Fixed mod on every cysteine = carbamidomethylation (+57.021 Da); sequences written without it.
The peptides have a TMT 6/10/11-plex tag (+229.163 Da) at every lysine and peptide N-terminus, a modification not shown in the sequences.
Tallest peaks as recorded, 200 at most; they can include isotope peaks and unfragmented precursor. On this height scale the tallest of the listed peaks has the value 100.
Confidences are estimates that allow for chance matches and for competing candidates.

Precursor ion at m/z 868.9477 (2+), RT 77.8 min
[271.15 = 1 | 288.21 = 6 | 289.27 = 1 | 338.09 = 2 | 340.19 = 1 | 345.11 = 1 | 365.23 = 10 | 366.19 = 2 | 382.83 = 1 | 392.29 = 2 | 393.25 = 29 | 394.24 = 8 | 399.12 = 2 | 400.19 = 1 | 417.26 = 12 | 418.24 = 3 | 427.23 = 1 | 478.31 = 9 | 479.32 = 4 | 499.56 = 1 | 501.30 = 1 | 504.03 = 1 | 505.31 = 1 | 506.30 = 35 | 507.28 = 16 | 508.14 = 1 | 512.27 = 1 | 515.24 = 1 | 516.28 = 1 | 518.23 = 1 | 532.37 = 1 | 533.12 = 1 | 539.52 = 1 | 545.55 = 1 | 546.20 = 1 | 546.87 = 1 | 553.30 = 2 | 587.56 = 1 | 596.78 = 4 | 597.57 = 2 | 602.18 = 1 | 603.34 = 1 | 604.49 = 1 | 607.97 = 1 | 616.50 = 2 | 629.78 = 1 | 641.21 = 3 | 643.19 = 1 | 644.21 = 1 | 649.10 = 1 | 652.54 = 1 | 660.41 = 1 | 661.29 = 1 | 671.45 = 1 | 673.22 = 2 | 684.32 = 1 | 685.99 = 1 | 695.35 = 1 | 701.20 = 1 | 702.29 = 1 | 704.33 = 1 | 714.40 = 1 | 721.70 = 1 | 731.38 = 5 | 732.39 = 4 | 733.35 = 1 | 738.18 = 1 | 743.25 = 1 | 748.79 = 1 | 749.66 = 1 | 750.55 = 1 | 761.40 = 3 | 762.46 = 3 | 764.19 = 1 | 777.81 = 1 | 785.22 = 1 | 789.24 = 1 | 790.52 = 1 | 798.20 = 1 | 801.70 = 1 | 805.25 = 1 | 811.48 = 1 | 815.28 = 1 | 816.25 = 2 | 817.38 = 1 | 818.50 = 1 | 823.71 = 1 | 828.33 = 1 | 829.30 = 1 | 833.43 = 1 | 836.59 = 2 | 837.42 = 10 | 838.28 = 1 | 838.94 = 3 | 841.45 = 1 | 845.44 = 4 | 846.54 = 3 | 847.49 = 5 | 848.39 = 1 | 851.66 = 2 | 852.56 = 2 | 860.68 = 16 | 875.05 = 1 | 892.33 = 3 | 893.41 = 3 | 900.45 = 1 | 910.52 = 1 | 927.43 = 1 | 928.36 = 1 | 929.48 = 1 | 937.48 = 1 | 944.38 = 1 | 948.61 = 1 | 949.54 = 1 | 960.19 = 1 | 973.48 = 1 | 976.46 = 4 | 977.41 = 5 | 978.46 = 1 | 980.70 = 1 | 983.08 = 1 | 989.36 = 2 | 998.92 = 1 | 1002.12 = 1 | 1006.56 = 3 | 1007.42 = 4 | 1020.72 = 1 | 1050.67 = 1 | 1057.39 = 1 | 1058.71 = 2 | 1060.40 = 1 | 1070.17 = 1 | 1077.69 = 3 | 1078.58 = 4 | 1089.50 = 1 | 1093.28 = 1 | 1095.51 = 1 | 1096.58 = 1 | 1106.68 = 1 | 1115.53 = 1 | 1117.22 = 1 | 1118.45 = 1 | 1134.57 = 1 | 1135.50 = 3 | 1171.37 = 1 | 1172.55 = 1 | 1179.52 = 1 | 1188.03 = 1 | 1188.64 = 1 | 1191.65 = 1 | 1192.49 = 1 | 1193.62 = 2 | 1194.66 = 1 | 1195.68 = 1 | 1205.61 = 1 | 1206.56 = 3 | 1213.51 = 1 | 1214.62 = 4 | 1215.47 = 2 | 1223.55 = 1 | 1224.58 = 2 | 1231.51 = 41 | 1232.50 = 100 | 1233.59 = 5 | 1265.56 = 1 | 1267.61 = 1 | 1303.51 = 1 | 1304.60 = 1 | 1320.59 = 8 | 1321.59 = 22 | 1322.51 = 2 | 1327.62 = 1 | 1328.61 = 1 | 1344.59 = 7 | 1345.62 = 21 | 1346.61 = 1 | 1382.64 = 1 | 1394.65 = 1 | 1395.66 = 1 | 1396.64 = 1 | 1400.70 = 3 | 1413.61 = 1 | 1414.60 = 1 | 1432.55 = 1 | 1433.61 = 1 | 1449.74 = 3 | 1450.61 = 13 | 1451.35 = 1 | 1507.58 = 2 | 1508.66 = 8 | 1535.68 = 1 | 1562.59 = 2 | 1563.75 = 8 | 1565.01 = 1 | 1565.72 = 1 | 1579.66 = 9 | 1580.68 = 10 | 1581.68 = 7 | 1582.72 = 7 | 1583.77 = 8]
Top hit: YLPQNMTQDELR
Match probability: 99%
Mods: only the fixed ones; Elemental formula: C72[13C]4H122N19[15N]O24S; Calculated mass: 1735.8766 Da; Error: +2.4 ppm; Bonds covered: 8 of 11; Protein: ELAV-like protein 1 (ELAVL1, Q15717); Stretches of unproven order: P3-Q4, Q8-D9, L11-R12
Labelled peaks: y10+ at 1231.51 | b2+ at 506.30 | b1+ at 393.25 | prec-NH3++ at 860.68 | b2+ isotope at 507.28 | y3+ at 417.26 | a1+ at 365.23 | a2+ at 478.31 | b1+ isotope at 394.24 | b9+ at 1320.59 | y11+ at 1344.59 | y2+ at 288.21 | b4+ at 731.38 | b5+ at 845.44 | b6+ at 976.46 | y10-NH3+ at 1214.62 | y6+ at 761.40 | y7+ at 892.33 | b7+ at 1077.69 | y8+ at 1006.56 | y3+ isotope at 418.24 | b10+ at 1449.74 | y10-NH3+ isotope at 1215.47

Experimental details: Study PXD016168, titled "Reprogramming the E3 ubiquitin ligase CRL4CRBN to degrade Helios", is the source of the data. The biological source of the sample is Homo sapiens. Sample conditions: run type: fraction series; strain: Jurkat; material: cells; health: T-cell acute lymphoblastic leukemia cell line; time: 4 hours; tmt channels: vehicle (DMSO) x3, ALV1 1 µM, ALV2 1 µM; fraction: 4. Proteins were cut into peptides with trypsin. The spectra come from Orbitrap Fusion Lumos, and fragmentation was by CID. Fragment masses are of low resolution, good to about 0.5 m/z.